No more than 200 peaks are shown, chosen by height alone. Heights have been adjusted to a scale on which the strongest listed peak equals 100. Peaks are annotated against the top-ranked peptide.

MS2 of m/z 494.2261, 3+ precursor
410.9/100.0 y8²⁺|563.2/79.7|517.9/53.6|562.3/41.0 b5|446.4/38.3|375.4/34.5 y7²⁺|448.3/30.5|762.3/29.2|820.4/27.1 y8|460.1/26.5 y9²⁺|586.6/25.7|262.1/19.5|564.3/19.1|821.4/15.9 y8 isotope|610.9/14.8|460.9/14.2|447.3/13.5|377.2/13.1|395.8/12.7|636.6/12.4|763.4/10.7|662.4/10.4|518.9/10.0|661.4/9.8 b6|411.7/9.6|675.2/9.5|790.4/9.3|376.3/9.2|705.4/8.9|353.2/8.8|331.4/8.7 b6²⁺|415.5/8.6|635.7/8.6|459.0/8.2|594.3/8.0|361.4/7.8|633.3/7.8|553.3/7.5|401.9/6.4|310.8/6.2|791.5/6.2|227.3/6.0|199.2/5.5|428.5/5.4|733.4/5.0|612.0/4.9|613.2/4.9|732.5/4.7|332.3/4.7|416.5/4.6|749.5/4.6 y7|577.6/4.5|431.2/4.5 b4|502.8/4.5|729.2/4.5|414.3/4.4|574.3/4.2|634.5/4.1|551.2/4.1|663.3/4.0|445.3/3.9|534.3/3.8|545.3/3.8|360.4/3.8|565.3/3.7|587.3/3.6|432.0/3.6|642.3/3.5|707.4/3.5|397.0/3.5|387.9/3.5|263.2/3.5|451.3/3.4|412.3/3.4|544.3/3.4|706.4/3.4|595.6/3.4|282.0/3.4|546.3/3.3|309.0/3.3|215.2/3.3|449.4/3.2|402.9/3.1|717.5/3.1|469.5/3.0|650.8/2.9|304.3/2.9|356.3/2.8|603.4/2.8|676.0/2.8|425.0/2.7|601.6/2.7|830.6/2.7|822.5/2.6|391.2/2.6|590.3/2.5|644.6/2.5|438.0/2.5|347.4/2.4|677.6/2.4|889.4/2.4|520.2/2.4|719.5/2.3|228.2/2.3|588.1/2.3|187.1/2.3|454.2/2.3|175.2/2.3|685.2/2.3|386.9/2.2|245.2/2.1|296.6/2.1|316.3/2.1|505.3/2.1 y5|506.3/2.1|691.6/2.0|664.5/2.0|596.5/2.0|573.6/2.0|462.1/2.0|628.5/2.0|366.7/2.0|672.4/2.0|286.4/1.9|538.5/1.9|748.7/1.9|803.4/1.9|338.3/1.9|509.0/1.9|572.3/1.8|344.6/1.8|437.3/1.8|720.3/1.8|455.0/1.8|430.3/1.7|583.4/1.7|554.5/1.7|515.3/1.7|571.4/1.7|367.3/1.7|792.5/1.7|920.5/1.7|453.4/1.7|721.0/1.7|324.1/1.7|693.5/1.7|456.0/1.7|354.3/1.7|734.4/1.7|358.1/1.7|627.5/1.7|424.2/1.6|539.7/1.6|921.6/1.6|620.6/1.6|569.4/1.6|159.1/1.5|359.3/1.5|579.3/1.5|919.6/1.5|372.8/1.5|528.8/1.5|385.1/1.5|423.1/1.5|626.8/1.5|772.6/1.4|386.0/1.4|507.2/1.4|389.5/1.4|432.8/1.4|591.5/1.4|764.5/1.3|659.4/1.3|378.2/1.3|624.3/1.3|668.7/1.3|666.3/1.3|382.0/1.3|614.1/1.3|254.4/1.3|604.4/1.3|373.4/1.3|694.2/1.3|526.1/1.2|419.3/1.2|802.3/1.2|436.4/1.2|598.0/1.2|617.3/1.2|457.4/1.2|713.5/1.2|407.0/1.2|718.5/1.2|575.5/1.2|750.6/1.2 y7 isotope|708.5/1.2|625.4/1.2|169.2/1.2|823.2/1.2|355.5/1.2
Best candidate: NGRCMVADEMGLGK (fair)
Observed mass: 1479.656 Da

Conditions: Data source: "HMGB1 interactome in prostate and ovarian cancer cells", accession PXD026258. Organism(s): Homo sapiens. Sample conditions: material: cancer cells. Digestion enzyme: trypsin. Note that the data were acquired on LTQ Orbitrap Velos with CID fragmentation. Fragment tolerance: 0.5 m/z.